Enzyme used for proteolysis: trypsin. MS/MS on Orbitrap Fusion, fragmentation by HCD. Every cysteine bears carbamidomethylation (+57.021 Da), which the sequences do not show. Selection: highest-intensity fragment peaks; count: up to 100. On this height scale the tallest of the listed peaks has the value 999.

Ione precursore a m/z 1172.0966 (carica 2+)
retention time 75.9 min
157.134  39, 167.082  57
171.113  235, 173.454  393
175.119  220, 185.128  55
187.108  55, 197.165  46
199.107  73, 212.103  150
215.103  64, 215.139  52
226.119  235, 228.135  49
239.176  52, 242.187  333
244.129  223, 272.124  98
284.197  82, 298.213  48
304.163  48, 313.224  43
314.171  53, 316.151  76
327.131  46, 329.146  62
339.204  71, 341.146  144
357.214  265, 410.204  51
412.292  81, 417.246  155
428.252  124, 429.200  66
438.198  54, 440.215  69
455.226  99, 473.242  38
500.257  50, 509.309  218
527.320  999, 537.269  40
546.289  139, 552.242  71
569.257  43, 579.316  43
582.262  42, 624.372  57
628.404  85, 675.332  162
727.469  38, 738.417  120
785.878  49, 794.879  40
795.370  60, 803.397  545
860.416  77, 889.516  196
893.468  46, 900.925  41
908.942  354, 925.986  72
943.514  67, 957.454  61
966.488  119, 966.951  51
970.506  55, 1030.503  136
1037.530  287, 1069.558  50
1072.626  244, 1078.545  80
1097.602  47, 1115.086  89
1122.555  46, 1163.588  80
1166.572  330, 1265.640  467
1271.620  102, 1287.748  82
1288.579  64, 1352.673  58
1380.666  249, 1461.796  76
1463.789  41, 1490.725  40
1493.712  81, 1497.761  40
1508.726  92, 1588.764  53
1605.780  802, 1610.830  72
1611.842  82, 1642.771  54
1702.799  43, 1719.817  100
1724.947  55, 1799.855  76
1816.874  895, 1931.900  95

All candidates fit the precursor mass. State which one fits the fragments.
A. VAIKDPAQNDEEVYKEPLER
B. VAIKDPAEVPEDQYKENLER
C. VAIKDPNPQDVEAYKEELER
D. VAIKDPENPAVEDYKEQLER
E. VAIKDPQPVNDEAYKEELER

C; VAIKDPNPQDVEAYKEELER. Counting the matched b and y ions gives 15 for A, 15 for B, 27 for C, 15 for D and 20 for E.

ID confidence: 0.99
Annotation:
527.32	b5
1816.87	y15
1605.78	y13
803.40	y13++
1265.64	y10
908.94	y15++
242.19	int IK
1166.57	y9
1037.53	y8
357.21	int IKD
1380.67	y11
226.12	int PQ
171.11	b2
244.13	int KD
175.12	y1
509.31	b5-H2O
675.33	y5
417.25	y3
212.10	int PN
341.15	int PQD
546.29	y4
1030.50	y17++
428.25	int AIKD
738.42	b7
966.49	y7
1719.82	y14
455.23	int KDPN
1931.90	y16
1508.73	y12
284.20	b3
412.29	b4
1078.55	b10
1163.59	precursor-NH3++
860.42	y14++
1799.86	y15-NH3
552.24	int PNPQD
440.22	int PQDV
215.10	int DV
957.45	y16-H2O++
624.37	b6
187.11	int DV-CO
185.13	int AI
1588.76	y13-NH3
304.16	y2
1122.56	y19++
327.13	int DPN
313.22	int AIK
1702.80	y14-NH3
569.26	int PQDVE
794.88	y13-NH3++
1490.73	y12-H2O
157.13	int AI-CO